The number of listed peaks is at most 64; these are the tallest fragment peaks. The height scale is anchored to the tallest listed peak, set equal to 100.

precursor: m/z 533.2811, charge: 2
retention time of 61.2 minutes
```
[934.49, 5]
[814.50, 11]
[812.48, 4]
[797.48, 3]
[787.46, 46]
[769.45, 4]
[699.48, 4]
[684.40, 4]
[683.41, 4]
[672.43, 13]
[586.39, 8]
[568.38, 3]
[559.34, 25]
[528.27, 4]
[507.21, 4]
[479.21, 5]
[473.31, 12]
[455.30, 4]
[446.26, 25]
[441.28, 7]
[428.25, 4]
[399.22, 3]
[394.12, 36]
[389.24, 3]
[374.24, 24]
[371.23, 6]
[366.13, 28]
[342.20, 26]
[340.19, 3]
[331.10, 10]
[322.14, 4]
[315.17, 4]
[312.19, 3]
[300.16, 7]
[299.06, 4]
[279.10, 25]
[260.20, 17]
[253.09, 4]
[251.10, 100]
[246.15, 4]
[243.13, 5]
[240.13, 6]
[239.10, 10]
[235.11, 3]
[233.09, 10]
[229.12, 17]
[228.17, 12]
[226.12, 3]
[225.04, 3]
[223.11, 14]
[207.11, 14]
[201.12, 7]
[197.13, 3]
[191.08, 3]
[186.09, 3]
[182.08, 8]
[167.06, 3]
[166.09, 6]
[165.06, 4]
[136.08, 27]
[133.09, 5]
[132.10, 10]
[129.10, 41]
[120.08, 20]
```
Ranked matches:
1. DYDLLGEKI	99%
Mods: none
Mass error: +8.1 ppm
Source protein: Polycomb protein EED (EED, O75530)
Protein's organism: Homo sapiens
Measured neutral mass: 1064.548 Da
Residues whose order the peaks leave open: D1-Y2
Annotated peaks:
a2+: 251.10
y7+: 787.46
b3+: 394.12
a3+: 366.13
immonium Y: 136.08
internal DLL: 342.20
b2+: 279.10
y5+: 559.34
y4+: 446.26
y2+: 260.20
internal DL: 229.12
y6+: 672.43
y1+: 132.10
internal LGE: 300.16
internal DL-CO: 201.12
y3-H2O+: 371.23
a4+: 479.21
y7-H2O+: 769.45
y4-H2O+: 428.25
internal GEK: 315.17
b4+: 507.21
y3+: 389.24
internal DLLG: 399.22

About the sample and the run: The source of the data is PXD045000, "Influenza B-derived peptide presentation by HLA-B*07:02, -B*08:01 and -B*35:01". Sample from Homo sapiens. Experimental condition: strain: C1R.B*35:01; material: B-lymphoblastoid cells; genotype: transfected with HLA-B*35:01; treatment: uninfected; extract: HLA class I peptides immunopurified with W6/32 antibody; fraction: pool 5. The peptides under study were measured in the absence of a protease digestion step. MS/MS acquired on Q Exactive.